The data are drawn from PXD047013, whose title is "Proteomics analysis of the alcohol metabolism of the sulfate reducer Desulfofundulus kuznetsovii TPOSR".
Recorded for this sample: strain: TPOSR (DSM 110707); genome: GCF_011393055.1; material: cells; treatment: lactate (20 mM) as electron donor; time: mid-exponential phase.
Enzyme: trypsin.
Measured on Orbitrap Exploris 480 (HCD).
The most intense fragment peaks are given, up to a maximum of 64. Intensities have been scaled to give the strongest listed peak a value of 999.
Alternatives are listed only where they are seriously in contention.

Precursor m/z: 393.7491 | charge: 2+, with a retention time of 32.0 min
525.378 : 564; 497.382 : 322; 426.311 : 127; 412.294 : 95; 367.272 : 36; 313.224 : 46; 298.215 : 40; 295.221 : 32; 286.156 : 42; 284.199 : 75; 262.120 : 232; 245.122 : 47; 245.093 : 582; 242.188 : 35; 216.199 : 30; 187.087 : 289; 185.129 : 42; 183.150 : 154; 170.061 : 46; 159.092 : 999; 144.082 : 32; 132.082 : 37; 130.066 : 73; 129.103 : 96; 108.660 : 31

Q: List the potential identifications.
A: {"KLALVWG": "90%"}

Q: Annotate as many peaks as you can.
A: 159.092 imm(W); 185.129 LA internal; 242.188 b2; 262.120 y2; 284.199 ALV internal; 286.156 VW internal; 298.215 LAL internal; 313.224 b3; 426.311 b4; 497.382 a5; 525.378 b5

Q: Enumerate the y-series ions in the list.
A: y2.

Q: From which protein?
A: Pyruvate kinase (pyk, A0A6N7IPT0, Desulfofundulus thermobenzoicus), residues 407 to 413; the same sequence is also encoded elsewhere (other genes: 1).

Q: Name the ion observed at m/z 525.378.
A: That peak, m/z 525.378, is b5: the first 5 residues (KLALV), charge 1+.

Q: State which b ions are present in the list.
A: b2, b3, b4 and b5.